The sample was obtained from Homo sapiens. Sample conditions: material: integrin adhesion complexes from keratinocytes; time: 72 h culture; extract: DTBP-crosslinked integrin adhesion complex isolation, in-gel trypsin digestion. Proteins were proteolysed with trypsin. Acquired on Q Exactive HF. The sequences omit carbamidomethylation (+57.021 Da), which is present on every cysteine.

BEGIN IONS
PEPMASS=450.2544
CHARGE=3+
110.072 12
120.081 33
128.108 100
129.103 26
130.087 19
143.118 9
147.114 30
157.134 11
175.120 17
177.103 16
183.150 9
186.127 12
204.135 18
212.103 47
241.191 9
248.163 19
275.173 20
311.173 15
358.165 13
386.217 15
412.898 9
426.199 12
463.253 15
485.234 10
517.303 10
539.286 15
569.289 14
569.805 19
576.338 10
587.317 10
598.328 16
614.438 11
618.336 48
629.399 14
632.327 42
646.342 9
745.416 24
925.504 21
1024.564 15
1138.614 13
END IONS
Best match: unknown
Precursor neutral mass: 1347.741 Da